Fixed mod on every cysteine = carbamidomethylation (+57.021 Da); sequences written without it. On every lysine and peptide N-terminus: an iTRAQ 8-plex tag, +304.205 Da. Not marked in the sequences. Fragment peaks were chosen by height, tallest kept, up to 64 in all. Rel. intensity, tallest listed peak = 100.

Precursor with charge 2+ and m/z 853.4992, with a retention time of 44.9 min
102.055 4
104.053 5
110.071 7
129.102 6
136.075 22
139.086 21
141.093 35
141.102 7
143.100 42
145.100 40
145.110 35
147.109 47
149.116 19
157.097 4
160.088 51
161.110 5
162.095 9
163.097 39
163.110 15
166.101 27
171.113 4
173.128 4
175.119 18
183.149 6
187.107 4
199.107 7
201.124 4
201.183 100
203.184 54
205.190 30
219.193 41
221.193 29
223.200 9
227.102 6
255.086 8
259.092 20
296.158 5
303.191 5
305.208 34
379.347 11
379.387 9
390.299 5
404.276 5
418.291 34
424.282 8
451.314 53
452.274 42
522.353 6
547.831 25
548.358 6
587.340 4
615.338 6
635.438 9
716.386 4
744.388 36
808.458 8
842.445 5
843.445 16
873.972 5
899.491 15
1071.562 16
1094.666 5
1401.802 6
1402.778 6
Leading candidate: FYQ[Deamidated]VLDLAK, probability 0.99
Chemical formula: C67[13C]14H128N16[15N]2O21
Mass error: -4.3 ppm
Share of listed intensity explained: 22%
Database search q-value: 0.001
From protein: Methionine synthase (metH, B0JFV5)
Location: 447-455
Precursor neutral mass: 1704.984 Da
Annotation: 136.075: Y immonium, 305.208: cleaved tag, 424.282: a1, 451.314: y1, 452.274: b1, 522.353: y2, 587.340: a2, 615.338: b2, 635.438: y3, 716.386: a3, 744.388: b3, 843.445: b4, 1071.562: b6

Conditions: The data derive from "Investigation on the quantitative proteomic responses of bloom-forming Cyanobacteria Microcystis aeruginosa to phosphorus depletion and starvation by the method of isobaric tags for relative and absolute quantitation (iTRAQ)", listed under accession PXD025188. The analysed material came from Microcystis aeruginosa. Conditions of this sample: strain: FACHB-905; material: cells; medium: BG-11 with varied phosphorus; time: 7 days; mixed conditions: phosphorus 5.4 mg/L (2 replicates), 0.054 mg/L (3 replicates), 0 mg/L (3 replicates); fraction: SCX fraction 6. Peptides were generated by digestion with trypsin. Run on Q Exactive HF, fragmented with HCD.